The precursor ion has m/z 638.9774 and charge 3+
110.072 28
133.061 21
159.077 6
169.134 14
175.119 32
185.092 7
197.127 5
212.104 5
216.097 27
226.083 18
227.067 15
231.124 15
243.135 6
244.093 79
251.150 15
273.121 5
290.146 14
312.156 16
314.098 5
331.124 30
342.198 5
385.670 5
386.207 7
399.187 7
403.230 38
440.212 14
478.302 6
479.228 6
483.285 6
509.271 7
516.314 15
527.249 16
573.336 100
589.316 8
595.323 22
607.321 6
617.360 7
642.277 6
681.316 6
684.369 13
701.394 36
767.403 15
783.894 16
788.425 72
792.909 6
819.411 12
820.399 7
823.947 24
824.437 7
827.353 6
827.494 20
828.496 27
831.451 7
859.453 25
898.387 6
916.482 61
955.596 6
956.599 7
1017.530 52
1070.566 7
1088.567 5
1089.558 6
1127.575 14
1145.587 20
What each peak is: y1 +R 175.119; y2 +D 290.146; y3 +L 403.230; y4 +L 516.314; y5 +G 573.336; y6 +Q 701.394; y7 +S 788.425; y9 +GA 916.482; y10 +T 1017.530; y10^2+ 509.271; y11 +A 1088.567; y12 +G 1145.587; y16^2+ 792.909; b2 +N[+0.9840]Q 244.093; b3 +S 331.124; b5 +PV 527.249; b6 +D 642.277; b8 +QG 827.353; b9 +A 898.387; y2-NH3 273.121; y3-NH3 386.207; y6-NH3 684.369; y6-H2O^2+ 342.198; y11-H2O 1070.566; y12-H2O 1127.575; y16-H2O^2+ 783.894; b2-H2O 226.083; b2-NH3 227.067; b3-NH3 314.098; a2 216.097; int TG 159.077; int PV-CO 169.134; int SP 185.092; int PV 197.127; int PVD 312.156; int SPVD 399.187; int PVDQ 440.212
Peptide matches: {"N[+0.9840]QSPVDQGATGASQGLLDR": "70%", "NQ[+0.9840]SPVDQGATGASQGLLDR": "30%"}
The peaks do not settle the modification site.
Protein: Syndecan-1 (SDC1, P18827); Position in protein: 231-249

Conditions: Sample organism: Homo sapiens. The digest was prepared with trypsin. The fragments were produced by HCD.